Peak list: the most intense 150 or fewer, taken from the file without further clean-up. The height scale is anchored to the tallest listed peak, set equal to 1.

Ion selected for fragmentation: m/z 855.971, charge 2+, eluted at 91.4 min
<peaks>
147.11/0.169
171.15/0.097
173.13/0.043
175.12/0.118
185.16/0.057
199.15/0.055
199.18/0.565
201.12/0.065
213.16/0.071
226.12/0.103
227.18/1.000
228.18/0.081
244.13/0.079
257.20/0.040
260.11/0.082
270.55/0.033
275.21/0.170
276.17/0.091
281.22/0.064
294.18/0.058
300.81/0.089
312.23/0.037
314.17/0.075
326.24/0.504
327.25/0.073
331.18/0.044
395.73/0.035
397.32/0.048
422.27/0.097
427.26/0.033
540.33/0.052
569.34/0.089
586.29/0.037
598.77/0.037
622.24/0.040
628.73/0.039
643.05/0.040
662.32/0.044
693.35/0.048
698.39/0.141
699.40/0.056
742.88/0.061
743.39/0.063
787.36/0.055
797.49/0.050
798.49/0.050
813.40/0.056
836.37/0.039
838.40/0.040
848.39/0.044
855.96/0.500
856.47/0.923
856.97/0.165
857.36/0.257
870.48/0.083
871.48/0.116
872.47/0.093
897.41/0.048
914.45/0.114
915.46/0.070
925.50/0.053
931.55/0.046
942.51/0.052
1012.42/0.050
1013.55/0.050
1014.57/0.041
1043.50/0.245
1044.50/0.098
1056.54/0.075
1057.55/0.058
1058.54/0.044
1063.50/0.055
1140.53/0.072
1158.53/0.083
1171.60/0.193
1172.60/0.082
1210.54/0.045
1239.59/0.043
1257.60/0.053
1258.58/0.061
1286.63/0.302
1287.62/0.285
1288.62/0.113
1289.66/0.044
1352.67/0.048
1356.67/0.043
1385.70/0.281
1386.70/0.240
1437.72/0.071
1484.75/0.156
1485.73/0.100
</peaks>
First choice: LLVVDKETDEFFKK - 99%
Molecular formula: C80H127N17O24
Protein match: Na(+)/H(+) exchange regulatory cofactor NHE-RF1 (Nherf1, Q9JJ19)
Taxon: Rattus norvegicus
Precursor neutral mass: 1709.927 Da
Order taken from the database: none
Peaks accounted for: y1 (147.11), int. VV-CO (171.15), int. LV-CO (185.16), int. VV (199.15), a2 (199.18), int. LV (213.16), b2 (227.18), b2 M+1 (228.18), int. DK (244.13), y2-H2O (257.20), y2 (275.21), int. FK (276.17), int. LVV (312.23), int. VVD (314.17), b3 (326.24), b3 M+1 (327.25), y3 (422.27), b5 (540.33), y4 (569.34), y9²⁺ (586.29), y11²⁺ (693.35), y5 (698.39), y5 M+1 (699.40), y12²⁺ (742.88), y12²⁺ M+1 (743.39), b7 (797.49), b7 M+1 (798.49), y6 (813.40), y7 (914.45), y7 M+1 (915.46), b9 (1013.55), b9 M+1 (1014.57), y8 (1043.50), y8 M+1 (1044.50), y9 (1171.60), y9 M+1 (1172.60), y10 (1286.63), b11 (1289.66), y11 (1385.70), y11 M+1 (1386.70), y12 (1484.75)

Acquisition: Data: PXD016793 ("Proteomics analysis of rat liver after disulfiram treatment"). Sample source (organism): Rattus norvegicus. Sample details: strain: Sprague-Dawley; material: liver; treatment: disulfiram; dose: 100 mg/kg body weight; medium: standard diet; time: 12 weeks. Digest: trypsin. Spectra from Q Exactive, fragmentation method HCD.